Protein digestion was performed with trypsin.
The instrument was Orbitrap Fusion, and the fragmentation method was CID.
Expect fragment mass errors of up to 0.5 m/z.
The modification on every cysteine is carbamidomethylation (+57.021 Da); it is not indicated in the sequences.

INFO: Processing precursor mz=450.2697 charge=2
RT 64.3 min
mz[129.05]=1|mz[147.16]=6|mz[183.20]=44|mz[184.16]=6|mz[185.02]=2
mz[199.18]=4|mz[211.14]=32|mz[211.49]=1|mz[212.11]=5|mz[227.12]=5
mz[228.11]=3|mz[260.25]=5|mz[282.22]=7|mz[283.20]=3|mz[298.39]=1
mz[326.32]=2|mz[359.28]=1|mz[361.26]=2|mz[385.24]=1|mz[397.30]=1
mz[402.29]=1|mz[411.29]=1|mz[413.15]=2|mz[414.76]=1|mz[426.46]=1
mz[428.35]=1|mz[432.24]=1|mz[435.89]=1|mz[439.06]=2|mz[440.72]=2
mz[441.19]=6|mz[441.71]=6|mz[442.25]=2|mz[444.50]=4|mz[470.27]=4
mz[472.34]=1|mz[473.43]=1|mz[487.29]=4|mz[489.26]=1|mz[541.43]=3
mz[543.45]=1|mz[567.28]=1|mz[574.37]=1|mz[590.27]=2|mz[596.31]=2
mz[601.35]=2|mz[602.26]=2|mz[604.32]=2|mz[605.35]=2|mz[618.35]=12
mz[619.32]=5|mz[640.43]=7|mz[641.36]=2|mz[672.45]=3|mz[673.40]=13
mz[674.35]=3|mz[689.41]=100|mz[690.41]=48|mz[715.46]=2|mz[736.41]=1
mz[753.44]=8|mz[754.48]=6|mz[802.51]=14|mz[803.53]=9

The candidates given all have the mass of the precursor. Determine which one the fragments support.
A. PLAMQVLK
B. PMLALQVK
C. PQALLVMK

Option A: PLAMQVLK.

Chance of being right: 99%
Marked peaks: y(6) at 689.41; y(6) iso1 at 690.41; a(2) at 183.20; b(2) at 211.14; y(7) at 802.51; y(5) at 618.35; y(7) iso1 at 803.53; b(7) at 753.44; b(3) at 282.22; b(6) at 640.43; y(1) at 147.16; y(5) iso1 at 619.32; y(2) at 260.25; y(4) at 487.29; y(4)-NH3 at 470.27; y(6)-NH3 at 672.45; b(5) at 541.43; b(6) iso1 at 641.36